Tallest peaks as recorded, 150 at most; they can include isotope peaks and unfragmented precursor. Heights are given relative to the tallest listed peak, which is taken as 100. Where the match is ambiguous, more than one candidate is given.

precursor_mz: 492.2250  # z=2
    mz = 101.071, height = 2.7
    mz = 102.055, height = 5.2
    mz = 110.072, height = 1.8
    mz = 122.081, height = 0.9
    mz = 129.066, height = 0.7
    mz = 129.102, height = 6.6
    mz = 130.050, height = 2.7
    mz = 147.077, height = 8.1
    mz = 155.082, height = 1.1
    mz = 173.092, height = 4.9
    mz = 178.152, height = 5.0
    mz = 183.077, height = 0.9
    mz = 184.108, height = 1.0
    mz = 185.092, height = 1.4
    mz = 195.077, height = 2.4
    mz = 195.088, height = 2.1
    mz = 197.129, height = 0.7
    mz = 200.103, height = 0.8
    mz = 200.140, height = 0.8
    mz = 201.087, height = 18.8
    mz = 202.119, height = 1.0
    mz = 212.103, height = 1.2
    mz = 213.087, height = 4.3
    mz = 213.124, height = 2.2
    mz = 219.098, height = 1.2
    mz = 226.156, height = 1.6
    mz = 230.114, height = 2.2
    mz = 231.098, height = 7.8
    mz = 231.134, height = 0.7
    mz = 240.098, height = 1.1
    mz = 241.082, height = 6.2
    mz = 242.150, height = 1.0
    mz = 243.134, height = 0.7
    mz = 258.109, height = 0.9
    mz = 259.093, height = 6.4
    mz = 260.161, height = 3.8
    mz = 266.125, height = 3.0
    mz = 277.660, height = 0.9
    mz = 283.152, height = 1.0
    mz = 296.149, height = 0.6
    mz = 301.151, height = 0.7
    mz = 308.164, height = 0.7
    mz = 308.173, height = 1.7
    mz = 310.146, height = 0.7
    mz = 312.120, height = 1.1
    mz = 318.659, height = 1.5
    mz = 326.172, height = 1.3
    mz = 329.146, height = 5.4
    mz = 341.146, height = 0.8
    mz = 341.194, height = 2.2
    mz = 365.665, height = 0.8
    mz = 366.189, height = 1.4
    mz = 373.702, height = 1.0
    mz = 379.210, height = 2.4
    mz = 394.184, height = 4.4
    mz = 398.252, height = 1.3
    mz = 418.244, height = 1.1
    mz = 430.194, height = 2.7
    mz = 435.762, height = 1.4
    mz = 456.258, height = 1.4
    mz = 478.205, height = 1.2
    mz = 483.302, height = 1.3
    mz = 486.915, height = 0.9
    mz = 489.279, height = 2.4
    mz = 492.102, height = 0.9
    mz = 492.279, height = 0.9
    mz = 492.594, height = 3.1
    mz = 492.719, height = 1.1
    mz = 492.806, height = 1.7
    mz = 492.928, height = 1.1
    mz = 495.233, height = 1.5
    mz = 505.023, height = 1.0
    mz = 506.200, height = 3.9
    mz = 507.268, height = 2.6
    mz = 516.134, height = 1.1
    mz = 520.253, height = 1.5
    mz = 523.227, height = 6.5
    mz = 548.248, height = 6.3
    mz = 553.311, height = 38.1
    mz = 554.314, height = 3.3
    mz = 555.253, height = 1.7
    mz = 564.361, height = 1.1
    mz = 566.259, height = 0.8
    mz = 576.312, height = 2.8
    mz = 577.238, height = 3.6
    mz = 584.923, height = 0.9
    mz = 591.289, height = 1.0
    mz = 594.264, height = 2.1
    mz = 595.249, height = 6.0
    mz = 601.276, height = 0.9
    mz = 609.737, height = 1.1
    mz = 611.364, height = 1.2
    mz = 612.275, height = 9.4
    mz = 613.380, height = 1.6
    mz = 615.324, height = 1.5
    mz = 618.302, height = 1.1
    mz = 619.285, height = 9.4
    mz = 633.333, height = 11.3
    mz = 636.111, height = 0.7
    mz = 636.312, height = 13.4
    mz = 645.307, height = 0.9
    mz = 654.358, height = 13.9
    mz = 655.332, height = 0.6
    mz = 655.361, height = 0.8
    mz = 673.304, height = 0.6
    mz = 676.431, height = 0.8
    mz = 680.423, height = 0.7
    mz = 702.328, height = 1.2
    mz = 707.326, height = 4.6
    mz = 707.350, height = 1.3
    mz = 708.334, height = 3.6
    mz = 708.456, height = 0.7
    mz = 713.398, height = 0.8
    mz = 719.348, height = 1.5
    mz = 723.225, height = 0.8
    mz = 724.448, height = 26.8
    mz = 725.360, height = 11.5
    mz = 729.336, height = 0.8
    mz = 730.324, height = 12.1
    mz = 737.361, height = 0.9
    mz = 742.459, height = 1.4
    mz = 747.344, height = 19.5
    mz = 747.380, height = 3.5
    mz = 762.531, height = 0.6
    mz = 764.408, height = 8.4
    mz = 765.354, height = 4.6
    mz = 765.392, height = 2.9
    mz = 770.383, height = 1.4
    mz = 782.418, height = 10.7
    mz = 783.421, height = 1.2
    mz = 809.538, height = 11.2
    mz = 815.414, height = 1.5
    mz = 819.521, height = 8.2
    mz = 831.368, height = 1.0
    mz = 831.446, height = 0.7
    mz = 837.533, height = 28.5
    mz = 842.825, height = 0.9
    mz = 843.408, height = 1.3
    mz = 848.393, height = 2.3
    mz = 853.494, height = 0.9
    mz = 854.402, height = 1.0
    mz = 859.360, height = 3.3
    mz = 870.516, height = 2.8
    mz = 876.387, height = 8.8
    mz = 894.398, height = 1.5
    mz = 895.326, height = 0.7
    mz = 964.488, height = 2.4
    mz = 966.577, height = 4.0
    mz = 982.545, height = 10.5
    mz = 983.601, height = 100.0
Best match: EEIGHAQEA (confidence 99%)
Modified residues: none
Formula: C40H62N12O17
Monoisotopic mass: 982.4356 Da
Share of listed intensity explained: 24%
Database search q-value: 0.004
Protein match: E3 ubiquitin-protein ligase UBR2 (UBR2, Q8IWV8)
Taxon: Homo sapiens
Observed mass: 982.435 Da
Stretches of unproven order: A6-Q7
Ion assignments: Q immonium at 101.071, a1 at 102.055, H immonium at 110.072, y2-H2O at 201.087, y2 at 219.098, a2 at 231.098, b2-H2O at 241.082, b2 at 259.093, int(GHA) at 266.125, int(IGH) at 308.173, b6-H2O²⁺ at 310.146, y3-H2O at 329.146, int(IGHA) at 379.210, int(GHAQ) at 394.184, b5-H2O at 548.248, y5 at 555.253, b5 at 566.259, y6-H2O at 594.264, y6-NH3 at 595.249, y6 at 612.275, b6-H2O at 619.285, y7-H2O at 707.350, y7 at 725.360, a7 at 737.361, b7-H2O at 747.344, b7 at 765.354, y8 at 854.402, b8-H2O at 876.387, b8 at 894.398

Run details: Species sampled: Homo sapiens. Immunopeptidomics of HLA class I peptides from HCT116 colon cancer cells treated with the PRMT5 inhibitor T1-44 or DMSO vehicle. The aim is to find retained-intron-derived peptides presented on MHC class I after PRMT5 inhibition. Enzyme: none (no digestion step). MS used: Orbitrap Fusion Lumos.